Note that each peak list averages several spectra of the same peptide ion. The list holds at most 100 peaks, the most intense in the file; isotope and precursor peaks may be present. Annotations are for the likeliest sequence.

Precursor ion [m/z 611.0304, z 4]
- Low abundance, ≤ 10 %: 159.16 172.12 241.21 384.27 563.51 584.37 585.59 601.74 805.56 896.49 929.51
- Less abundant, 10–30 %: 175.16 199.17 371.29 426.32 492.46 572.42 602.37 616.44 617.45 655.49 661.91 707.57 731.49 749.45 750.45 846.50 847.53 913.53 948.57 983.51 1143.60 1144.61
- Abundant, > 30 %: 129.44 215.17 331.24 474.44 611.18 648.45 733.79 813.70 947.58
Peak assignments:
175.16 → y1+
215.17 → a2+
371.29 → y3+
492.46 → y9++
616.44 → y6+
617.45 → y6+ isotope
731.49 → y7+
733.79 → y21+++
813.70 → y15++
846.50 → y8+
847.53 → y8+ isotope
913.53 → b17++
983.51 → y9+
1143.60 → y10+
1144.61 → y10+ isotope
Proposed sequence: IETNGATKPDN(+0.98)GVC(+57.02)HDDSSAPVR
Certainty: more likely than not
Not ruled out: IETN(+0.98)GATKPDNGVC(+57.02)HDDSSAPVR, less likely

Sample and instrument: The origin of the sample is Zea mays. Dissociation method: HCD. Fragments were measured at unit resolution, so match them within 0.5 m/z.